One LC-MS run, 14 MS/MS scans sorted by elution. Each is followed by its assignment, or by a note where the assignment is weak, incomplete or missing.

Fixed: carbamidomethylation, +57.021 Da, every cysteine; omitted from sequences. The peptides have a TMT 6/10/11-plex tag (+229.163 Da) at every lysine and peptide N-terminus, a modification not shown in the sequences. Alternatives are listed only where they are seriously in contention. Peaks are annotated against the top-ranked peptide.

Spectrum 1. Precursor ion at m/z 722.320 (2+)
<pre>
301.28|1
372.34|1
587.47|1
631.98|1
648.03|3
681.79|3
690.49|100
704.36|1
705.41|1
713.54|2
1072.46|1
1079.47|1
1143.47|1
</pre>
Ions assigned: 301.28 = b1; 372.34 = b2; 587.47 = b5
Candidate peptides: {"AASGACM[+15.9949]TCNR": 0.90}
Monoisotopic mass: 1442.6267 Da; Precursor neutral mass: 1442.625 Da

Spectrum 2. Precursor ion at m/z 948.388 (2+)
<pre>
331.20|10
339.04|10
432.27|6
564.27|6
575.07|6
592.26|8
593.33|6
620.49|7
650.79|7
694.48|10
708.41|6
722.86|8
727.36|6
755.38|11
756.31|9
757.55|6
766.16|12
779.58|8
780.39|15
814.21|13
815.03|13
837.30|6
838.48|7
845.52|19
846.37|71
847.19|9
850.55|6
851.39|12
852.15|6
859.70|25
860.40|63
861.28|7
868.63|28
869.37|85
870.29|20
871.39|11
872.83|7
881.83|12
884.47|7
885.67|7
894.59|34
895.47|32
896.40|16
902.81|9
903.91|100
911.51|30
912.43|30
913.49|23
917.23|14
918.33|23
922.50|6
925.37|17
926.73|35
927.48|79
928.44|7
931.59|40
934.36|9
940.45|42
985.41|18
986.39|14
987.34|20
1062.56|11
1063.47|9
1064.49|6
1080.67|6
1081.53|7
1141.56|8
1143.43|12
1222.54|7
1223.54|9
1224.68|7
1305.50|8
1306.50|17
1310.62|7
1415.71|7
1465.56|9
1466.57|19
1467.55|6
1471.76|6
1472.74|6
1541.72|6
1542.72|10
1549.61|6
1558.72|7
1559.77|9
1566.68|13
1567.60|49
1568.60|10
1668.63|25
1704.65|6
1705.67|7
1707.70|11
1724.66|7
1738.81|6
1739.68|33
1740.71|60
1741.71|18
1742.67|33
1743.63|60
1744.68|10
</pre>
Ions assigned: 331.20 = b1; 339.04 = y2; 432.27 = b2; 564.27 = a3; 592.26 = b3; 727.36 = a4; 755.38 = b4; 911.51 = b5; 985.41 = y9; 986.39 = y9 iso1; 1062.56 = b7-NH3; 1063.47 = b7-NH3 iso1; 1141.56 = y10; 1222.54 = b8-NH3
Candidate peptides: {"TTCYRPACSSGSCC": 0.90}
Monoisotopic mass: 1894.7633 Da; Precursor neutral mass: 1894.761 Da

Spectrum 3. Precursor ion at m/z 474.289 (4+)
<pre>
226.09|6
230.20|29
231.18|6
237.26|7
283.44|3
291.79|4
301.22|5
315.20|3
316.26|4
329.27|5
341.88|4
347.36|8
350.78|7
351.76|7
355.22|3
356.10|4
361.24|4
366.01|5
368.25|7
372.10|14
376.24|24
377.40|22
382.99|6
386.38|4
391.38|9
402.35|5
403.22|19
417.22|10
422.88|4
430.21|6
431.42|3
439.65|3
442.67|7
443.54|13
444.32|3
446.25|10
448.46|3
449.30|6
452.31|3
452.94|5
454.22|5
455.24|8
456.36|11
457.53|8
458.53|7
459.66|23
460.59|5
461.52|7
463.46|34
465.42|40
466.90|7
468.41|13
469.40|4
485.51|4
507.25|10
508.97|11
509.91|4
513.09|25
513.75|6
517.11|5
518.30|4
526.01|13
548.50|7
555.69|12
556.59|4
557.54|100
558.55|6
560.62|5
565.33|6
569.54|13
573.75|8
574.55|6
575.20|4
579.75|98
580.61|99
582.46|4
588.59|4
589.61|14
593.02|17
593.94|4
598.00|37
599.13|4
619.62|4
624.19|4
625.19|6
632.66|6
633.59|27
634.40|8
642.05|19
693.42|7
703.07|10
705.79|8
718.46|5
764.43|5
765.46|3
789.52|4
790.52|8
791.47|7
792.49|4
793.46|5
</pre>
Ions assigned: 329.27 = b1; 372.10 = y9 3+; 376.24 = y1; 391.38 = b5 2+; 455.24 = y2-H2O; 456.36 = y2-NH3; 468.41 = b2-NH3; 469.40 = b2-NH3 iso1; 507.25 = b13 3+; 508.97 = y8 2+; 526.01 = b8 2+; 557.54 = y9 2+; 569.54 = b9 2+; 582.46 = b3; 593.02 = y10 2+; 598.00 = b10 2+; 633.59 = b11 2+; 705.79 = y12 2+
Candidate peptides: {"VRPQAPATSGARPK": 0.99}
Monoisotopic mass: 1893.1314 Da; Precursor neutral mass: 1893.127 Da

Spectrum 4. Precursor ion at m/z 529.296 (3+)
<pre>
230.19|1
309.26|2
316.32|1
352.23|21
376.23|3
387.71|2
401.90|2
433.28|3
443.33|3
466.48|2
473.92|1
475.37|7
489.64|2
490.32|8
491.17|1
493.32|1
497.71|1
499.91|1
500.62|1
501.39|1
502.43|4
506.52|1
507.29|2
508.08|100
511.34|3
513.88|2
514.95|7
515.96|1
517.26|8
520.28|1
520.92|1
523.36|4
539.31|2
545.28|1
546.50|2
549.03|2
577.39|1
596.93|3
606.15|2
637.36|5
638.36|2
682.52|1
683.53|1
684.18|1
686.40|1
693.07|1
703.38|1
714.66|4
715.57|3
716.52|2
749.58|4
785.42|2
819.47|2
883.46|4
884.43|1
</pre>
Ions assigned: 352.23 = b4 2+; 376.23 = y1; 401.90 = b5 2+; 433.28 = y2; 475.37 = b6 2+; 490.32 = y3; 491.17 = y3 iso1; 596.93 = b9-H2O 2+; 637.36 = y4; 638.36 = y4 iso1; 883.46 = y6; 884.43 = y6 iso1
Candidate peptides: {"RTTDVM[+15.9949]FGGK": 0.99}
Monoisotopic mass: 1584.8700 Da; Precursor neutral mass: 1584.866 Da

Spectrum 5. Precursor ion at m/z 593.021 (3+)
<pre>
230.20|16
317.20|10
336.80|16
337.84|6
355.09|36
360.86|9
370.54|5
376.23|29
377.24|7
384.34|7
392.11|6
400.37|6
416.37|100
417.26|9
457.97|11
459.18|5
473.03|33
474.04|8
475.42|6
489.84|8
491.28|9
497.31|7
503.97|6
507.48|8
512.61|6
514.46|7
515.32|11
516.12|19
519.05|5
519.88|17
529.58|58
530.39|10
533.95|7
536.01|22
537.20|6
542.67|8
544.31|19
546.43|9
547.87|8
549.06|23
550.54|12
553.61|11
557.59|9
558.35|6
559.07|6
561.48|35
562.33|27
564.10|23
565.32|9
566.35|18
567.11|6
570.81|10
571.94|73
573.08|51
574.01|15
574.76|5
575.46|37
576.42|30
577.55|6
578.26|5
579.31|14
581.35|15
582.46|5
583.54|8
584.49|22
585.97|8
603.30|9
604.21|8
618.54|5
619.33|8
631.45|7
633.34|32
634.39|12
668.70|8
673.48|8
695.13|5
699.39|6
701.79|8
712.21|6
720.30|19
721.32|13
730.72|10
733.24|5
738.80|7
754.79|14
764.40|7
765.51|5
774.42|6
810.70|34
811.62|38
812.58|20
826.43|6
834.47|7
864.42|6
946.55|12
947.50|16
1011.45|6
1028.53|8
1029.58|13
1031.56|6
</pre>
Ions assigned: 317.20 = y3 2+; 360.86 = y4 2+; 376.23 = y1; 377.24 = y1 iso1; 416.37 = b3 2+; 473.03 = b4 2+; 529.58 = b5 2+; 633.34 = y3; 634.39 = y3 iso1; 699.39 = b2-NH3; 720.30 = y4; 946.55 = y6
Candidate peptides: {"KEDLISPCK": 0.99}
Monoisotopic mass: 1776.0424 Da; Precursor neutral mass: 1776.041 Da

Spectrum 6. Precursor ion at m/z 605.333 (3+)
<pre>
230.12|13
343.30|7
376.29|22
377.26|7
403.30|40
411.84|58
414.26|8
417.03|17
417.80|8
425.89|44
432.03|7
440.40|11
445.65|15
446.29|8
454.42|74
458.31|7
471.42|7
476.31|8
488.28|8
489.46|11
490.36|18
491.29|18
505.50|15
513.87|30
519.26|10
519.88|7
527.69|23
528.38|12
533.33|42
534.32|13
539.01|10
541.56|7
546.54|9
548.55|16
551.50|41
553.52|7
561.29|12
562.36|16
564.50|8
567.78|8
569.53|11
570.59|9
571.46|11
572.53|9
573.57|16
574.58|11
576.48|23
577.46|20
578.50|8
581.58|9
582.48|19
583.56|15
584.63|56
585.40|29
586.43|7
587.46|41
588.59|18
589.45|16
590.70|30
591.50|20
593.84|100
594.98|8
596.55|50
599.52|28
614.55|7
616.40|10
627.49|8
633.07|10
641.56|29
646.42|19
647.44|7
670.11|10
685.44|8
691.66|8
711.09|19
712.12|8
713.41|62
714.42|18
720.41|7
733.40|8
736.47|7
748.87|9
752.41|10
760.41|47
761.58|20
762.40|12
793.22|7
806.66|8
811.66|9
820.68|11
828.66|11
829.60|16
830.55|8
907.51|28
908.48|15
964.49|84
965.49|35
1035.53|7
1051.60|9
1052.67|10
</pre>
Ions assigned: 343.30 = b1; 414.26 = b2; 425.89 = b6 2+; 454.42 = y8 2+ or b7 2+; 458.31 = y4-H2O; 471.42 = b3; 476.31 = y4; 533.33 = y5; 534.32 = y5 iso1; 551.50 = y10 2+; 584.63 = b9 2+; 641.56 = b10 2+; 646.42 = y6; 647.44 = y6 iso1; 670.11 = b11 2+; 685.44 = a5; 713.41 = b5; 714.42 = b5 iso1; 720.41 = b12 2+; 736.47 = y14 2+; 760.41 = y7; 761.58 = y7 iso1; 820.68 = b14 2+; 907.51 = y8 or b7; 964.49 = y9; 965.49 = y9 iso1
Candidate peptides: {"LAGQNHGFNLGTTVR": 0.99}
Monoisotopic mass: 1812.9798 Da; Precursor neutral mass: 1812.977 Da

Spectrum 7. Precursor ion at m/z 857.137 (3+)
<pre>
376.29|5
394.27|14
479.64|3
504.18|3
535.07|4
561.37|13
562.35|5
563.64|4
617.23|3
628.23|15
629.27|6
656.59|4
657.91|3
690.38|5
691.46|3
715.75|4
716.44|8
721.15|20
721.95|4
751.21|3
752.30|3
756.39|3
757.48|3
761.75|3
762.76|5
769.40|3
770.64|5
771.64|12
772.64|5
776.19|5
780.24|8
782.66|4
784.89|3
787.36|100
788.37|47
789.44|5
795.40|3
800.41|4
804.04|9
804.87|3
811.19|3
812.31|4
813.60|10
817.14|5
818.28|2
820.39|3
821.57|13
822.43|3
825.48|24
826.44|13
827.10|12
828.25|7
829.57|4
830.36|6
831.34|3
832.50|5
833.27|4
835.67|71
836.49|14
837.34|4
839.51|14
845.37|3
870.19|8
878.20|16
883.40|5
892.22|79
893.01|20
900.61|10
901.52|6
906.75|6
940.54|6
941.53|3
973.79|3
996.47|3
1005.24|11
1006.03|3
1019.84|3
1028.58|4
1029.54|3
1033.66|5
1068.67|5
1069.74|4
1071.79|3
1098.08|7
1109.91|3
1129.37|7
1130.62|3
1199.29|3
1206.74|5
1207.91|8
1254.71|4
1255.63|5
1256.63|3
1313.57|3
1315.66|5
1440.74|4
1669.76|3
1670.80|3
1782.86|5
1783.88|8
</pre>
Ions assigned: 376.29 = y1; 394.27 = y5 2+; 504.18 = y2; 561.37 = y3; 562.35 = y3 iso1; 628.23 = b3; 629.27 = b3 iso1; 690.38 = y4; 691.46 = y4 iso1; 721.15 = b11 2+; 756.39 = b4; 769.40 = y5-H2O; 771.64 = b12 2+; 787.36 = y5; 788.37 = y5 iso1; 835.67 = b13 2+; 892.22 = b14 2+; 900.61 = y6; 901.52 = y6 iso1; 1005.24 = b16 2+; 1028.58 = y7; 1029.54 = y7 iso1; 1033.66 = b17 2+; 1068.67 = b7; 1069.74 = b7 iso1; 1254.71 = b9; 1315.66 = y10; 1440.74 = b11; 1669.76 = b13; 1670.80 = b13 iso1; 1782.86 = b14
Candidate peptides: {"RELQALQGEGETQLPEGQK": 0.99}
Monoisotopic mass: 2568.3913 Da; Precursor neutral mass: 2568.389 Da

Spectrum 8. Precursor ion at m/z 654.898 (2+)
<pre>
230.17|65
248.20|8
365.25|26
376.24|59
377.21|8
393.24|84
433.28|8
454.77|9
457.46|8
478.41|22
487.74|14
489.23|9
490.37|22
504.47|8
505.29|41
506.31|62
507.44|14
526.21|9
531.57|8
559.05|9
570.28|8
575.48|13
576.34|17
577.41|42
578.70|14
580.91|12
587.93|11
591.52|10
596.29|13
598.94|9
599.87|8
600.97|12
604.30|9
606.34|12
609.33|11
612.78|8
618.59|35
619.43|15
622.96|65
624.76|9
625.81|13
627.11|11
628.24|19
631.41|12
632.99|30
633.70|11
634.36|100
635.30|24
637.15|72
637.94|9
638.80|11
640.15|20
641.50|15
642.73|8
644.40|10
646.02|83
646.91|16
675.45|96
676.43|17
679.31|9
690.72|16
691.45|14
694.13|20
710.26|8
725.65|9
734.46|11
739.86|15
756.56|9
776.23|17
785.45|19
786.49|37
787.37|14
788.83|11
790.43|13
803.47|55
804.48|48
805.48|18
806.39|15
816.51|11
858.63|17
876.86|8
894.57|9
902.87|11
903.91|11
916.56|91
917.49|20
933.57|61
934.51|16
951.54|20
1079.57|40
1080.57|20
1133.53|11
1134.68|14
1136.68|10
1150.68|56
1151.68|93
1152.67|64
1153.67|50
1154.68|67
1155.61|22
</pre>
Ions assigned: 365.25 = a1; 376.24 = y1; 377.21 = y1 iso1; 393.24 = b1; 478.41 = a2; 505.29 = y2; 506.31 = b2; 507.44 = b2 iso1; 606.34 = a3; 618.59 = y3; 619.43 = y3 iso1; 634.36 = b3; 635.30 = b3 iso1; 646.02 = prec-H2O 2+; 675.45 = y4; 676.43 = y4 iso1; 691.45 = b4; 785.45 = y5-H2O; 786.49 = b5-H2O or y5-NH3; 803.47 = y5; 916.56 = y6; 917.49 = y6 iso1; 933.57 = b6; 934.51 = b6 iso1
Candidate peptides: {"YIQGLEK": 0.50, "YLQGLEK": 0.50}
Mass alone cannot separate the I and L versions.
Precursor neutral mass: 1307.781 Da

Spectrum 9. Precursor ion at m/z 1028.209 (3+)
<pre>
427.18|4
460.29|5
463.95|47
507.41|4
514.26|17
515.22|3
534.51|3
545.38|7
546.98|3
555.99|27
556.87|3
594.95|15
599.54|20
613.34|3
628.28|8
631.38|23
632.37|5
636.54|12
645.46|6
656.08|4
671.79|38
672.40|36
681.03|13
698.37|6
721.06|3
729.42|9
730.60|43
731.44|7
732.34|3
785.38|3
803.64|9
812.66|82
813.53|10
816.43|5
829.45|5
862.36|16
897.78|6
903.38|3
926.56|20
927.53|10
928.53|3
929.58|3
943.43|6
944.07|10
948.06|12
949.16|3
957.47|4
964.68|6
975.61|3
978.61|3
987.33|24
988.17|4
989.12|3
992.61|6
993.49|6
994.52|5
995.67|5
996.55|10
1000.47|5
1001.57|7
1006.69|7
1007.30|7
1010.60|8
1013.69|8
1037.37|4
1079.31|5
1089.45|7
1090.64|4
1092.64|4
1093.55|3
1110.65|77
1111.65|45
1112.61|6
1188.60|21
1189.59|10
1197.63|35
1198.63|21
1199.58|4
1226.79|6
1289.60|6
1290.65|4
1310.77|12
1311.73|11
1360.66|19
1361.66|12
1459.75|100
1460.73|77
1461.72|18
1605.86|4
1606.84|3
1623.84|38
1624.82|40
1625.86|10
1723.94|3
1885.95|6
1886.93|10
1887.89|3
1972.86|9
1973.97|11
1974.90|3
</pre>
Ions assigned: 460.29 = b2; 463.95 = y7 2+; 507.41 = y8 2+; 555.99 = y9 2+; 594.95 = b10 2+; 599.54 = y10 2+; 613.34 = y4-H2O; 628.28 = b4; 631.38 = y4; 632.37 = y4 iso1; 681.03 = b12 2+; 729.42 = b5; 730.60 = b13 2+; 803.64 = y14-H2O 2+; 812.66 = y14 2+; 816.43 = b6; 829.45 = y6; 862.36 = y15 2+; 903.38 = b7; 926.56 = y7; 927.53 = y7 iso1; 943.43 = b17 2+; 948.06 = y17 2+; 987.33 = b18 2+; 996.55 = y8-NH3; 1013.69 = y8; 1089.45 = b9; 1092.64 = y9-H2O; 1093.55 = y9-H2O iso1; 1110.65 = y9; 1111.65 = y9 iso1; 1188.60 = b10; 1189.59 = b10 iso1; 1197.63 = y10; 1198.63 = y10 iso1; 1226.79 = b23 2+; 1289.60 = b11; 1290.65 = b11 iso1; 1310.77 = y11; 1311.73 = y11 iso1; 1360.66 = b12; 1361.66 = b12 iso1; 1459.75 = b13; 1460.73 = b13 iso1; 1605.86 = y14-H2O; 1623.84 = y14; 1624.82 = y14 iso1; 1885.95 = b17; 1972.86 = b18; 1973.97 = b18 iso1
Candidate peptides: {"ETPATSSEGVTAVPSEISPSPPTPASK": 0.99}
Monoisotopic mass: 3081.6123 Da; Precursor neutral mass: 3081.605 Da

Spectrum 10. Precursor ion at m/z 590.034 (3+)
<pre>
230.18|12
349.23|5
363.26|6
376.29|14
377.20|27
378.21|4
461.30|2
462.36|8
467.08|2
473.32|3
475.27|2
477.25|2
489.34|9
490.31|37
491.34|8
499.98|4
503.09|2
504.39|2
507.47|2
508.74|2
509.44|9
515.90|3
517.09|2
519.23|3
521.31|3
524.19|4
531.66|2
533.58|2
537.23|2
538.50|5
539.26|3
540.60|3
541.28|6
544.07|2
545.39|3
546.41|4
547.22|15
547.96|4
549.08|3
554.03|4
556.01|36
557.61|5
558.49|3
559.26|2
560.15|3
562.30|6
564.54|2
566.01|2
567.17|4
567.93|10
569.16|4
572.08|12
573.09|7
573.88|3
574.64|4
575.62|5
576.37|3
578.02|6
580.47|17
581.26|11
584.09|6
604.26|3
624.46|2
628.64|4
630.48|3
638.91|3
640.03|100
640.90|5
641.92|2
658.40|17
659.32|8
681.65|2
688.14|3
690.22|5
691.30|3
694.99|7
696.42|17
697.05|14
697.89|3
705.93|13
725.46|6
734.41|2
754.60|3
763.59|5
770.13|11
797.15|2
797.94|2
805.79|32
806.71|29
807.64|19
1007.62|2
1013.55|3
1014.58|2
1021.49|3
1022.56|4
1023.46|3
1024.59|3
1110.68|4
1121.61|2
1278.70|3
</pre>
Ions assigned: 349.23 = a1; 376.29 = y1; 377.20 = b1; 378.21 = b1 iso1; 462.36 = a2; 490.31 = b2; 491.34 = b2 iso1; 507.47 = y7 2+; 547.22 = y8-H2O 2+ or y8-NH3 2+; 556.01 = y8 2+; 640.03 = y10 2+; 658.40 = b4; 659.32 = b4 iso1; 696.42 = y11 2+; 1013.55 = y7; 1014.58 = y7 iso1; 1110.68 = y8; 1278.70 = y10
Candidate peptides: {"FIPAPPSSPLRK": 0.90}
Monoisotopic mass: 1767.0813 Da; Precursor neutral mass: 1767.080 Da

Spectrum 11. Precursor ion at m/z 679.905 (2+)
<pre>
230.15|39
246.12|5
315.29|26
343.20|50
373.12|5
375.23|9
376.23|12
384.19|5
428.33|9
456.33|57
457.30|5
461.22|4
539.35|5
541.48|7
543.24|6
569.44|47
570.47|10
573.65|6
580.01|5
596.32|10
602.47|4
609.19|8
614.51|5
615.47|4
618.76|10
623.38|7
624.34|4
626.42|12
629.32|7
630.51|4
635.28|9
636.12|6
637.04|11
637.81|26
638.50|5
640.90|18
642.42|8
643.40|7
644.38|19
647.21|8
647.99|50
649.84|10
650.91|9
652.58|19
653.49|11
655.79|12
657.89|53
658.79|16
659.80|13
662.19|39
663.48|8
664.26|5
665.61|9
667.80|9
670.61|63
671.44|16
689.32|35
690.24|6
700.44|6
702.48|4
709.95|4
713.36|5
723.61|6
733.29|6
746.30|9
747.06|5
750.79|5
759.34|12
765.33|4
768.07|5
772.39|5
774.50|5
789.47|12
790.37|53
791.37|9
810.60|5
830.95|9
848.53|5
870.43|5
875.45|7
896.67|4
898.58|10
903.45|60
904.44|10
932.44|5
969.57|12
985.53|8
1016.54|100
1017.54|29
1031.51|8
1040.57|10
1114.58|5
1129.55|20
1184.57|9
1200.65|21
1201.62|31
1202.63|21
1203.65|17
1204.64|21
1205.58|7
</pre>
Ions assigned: 315.29 = a1; 343.20 = b1; 373.12 = y4-NH3; 428.33 = a2; 456.33 = b2; 457.30 = b2 iso1; 461.22 = y5; 541.48 = a3; 569.44 = b3; 570.47 = b3 iso1; 642.42 = a4; 689.32 = y7; 690.24 = y7 iso1; 772.39 = y8-H2O; 790.37 = y8; 791.37 = y8 iso1; 898.58 = b6; 903.45 = y9; 904.44 = y9 iso1; 969.57 = b7; 1016.54 = y10; 1017.54 = y10 iso1; 1040.57 = b8; 1184.57 = b10
Candidate peptides: {"ILLTPMAAGSR": 0.99}
Monoisotopic mass: 1357.7954 Da; Precursor neutral mass: 1357.795 Da

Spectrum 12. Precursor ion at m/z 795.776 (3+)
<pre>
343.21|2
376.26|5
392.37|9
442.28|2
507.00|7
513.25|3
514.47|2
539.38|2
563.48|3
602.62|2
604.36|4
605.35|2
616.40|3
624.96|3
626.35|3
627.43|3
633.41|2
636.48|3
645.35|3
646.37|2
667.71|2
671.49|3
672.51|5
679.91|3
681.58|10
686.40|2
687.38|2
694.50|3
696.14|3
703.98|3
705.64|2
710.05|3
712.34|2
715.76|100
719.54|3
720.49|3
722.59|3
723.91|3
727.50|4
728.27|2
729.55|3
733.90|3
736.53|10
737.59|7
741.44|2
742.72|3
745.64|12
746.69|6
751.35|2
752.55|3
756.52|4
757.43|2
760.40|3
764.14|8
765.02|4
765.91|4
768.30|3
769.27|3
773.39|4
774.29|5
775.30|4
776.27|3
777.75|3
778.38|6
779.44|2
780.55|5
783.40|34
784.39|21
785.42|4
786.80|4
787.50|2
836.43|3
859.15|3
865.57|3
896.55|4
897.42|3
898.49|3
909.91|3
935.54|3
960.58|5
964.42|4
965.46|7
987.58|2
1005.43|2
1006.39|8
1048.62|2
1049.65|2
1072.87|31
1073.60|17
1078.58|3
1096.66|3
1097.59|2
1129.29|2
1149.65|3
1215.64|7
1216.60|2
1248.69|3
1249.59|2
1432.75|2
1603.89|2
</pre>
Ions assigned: 343.21 = b1; 376.26 = y1; 392.37 = y4 2+; 539.38 = y2; 686.40 = y3; 736.53 = b11-H2O 2+; 745.64 = b11 2+; 783.40 = y4; 784.39 = y4 iso1; 896.55 = y5; 1096.66 = y7; 1097.59 = y7 iso1
Candidate peptides: {"LQPQTTYDITVLPM[+15.9949]YK": 0.90}
Monoisotopic mass: 2384.3067 Da; Precursor neutral mass: 2384.306 Da

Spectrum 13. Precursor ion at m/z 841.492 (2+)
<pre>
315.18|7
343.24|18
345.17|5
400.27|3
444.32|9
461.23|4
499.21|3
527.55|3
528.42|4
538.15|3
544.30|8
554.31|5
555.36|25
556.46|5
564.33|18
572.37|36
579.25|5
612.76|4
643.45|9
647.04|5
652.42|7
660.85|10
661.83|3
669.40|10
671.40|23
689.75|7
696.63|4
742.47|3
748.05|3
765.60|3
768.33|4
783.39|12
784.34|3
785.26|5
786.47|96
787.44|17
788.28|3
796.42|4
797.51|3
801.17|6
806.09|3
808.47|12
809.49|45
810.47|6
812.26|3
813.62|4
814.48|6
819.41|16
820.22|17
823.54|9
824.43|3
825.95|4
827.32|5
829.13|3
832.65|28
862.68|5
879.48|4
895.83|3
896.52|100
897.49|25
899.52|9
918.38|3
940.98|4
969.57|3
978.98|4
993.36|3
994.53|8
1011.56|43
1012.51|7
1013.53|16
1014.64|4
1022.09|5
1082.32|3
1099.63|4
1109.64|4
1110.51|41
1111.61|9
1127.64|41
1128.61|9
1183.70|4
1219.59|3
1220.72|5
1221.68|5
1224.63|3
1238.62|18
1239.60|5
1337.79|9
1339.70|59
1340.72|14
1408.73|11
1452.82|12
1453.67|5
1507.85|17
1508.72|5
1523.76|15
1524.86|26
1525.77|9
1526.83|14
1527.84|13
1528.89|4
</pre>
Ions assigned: 315.18 = a1; 343.24 = b1; 345.17 = y3; 444.32 = b2; 544.30 = a3; 554.31 = b3-H2O; 555.36 = y5 or b3-NH3; 572.37 = b3; 643.45 = a4; 652.42 = y6-NH3; 669.40 = y6; 671.40 = b4; 783.39 = y7; 784.34 = y7 iso1; 786.47 = b5; 787.44 = b5 iso1; 832.65 = prec-H2O 2+; 879.48 = y8-NH3; 896.52 = y8; 897.49 = y8 iso1; 899.52 = b6; 994.53 = y9-NH3; 1011.56 = y9; 1012.51 = y9 iso1; 1013.53 = b7; 1014.64 = b7 iso1; 1099.63 = a8; 1109.64 = b8-H2O; 1110.51 = y10; 1111.61 = y10 iso1; 1127.64 = b8; 1128.61 = b8 iso1; 1220.72 = y11-H2O; 1224.63 = b9; 1238.62 = y11; 1239.60 = y11 iso1; 1337.79 = b10; 1339.70 = y12; 1340.72 = y12 iso1; 1408.73 = b11; 1507.85 = b12; 1508.72 = b12 iso1
Candidate peptides: {"LTQVDLNNPIAVR": 0.99}
Monoisotopic mass: 1680.9726 Da; Precursor neutral mass: 1680.969 Da

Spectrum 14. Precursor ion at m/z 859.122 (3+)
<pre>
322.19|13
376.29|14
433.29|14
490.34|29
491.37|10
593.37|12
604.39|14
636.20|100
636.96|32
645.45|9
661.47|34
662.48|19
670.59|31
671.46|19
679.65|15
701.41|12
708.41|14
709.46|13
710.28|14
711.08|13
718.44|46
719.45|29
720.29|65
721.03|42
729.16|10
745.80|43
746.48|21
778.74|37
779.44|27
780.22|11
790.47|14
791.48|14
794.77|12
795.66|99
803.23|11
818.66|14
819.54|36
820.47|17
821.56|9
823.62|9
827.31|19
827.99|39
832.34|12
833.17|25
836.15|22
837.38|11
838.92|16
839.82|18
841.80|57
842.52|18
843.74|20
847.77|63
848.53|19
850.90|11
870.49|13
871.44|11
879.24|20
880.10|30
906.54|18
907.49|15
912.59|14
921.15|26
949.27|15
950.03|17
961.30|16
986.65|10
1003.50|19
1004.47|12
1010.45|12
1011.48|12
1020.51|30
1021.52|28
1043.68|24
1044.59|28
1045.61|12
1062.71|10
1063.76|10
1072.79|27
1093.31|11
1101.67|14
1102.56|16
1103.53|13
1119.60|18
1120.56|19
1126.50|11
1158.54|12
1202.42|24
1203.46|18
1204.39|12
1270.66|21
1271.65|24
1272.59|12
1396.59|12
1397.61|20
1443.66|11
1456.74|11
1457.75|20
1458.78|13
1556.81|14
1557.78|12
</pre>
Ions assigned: 376.29 = y1; 433.29 = y2; 490.34 = y3; 491.37 = y3 iso1; 604.39 = y4; 636.20 = b11 2+; 661.47 = y5; 662.48 = y5 iso1; 670.59 = b12-H2O 2+; 679.65 = b12 2+; 710.28 = y13 2+; 718.44 = y6; 720.29 = b13-H2O 2+; 729.16 = b13 2+; 778.74 = b14 2+; 790.47 = b6; 819.54 = y7; 820.47 = y7 iso1; 879.24 = b16 2+; 906.54 = y8; 986.65 = b19 2+; 1020.51 = y9; 1043.68 = b9 or b20 2+; 1101.67 = y10-H2O; 1119.60 = y10; 1270.66 = b11; 1456.74 = b13
Candidate peptides: {"LSGDGMGPVNISVVNSTGGNGGK": 0.99}
Monoisotopic mass: 2574.3477 Da; Precursor neutral mass: 2574.344 Da

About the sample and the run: organism=Mus musculus. Digest: trypsin. Instrument and fragmentation method: Orbitrap Fusion Lumos, CID. Expect fragment mass errors of up to 0.5 m/z.